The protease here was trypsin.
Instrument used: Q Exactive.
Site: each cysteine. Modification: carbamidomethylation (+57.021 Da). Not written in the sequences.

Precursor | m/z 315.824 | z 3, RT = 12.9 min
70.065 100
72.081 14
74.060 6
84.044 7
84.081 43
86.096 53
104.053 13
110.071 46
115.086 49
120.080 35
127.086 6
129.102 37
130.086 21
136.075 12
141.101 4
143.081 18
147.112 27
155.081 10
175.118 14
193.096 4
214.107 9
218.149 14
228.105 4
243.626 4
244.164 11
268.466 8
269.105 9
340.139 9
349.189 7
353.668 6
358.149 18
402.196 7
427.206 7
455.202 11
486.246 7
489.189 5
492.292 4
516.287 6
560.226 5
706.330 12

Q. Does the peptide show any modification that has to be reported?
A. None.

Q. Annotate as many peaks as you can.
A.
147.112	y1 +K
74.060	y1++
218.149	y2 +A
349.189	y3 +M
486.246	y4 +H
243.626	y4++
706.330	y6 +GY
353.668	y6++
402.196	y7++ +P
268.466	y7+++
143.081	b2 +AA
129.102	y1-H2O
130.086	y1-NH3
115.086	a2
127.086	int. PG-CO
155.081	int. PG
269.105	int. HM
340.139	int. HMA
358.149	int. GYH
455.202	int. PGYH
489.189	int. GYHM
70.065	imm P
84.081	imm K-NH3
104.053	imm M
110.071	imm H
136.075	imm Y

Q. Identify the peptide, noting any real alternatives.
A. AAPGYHMAK
P(correct): 99%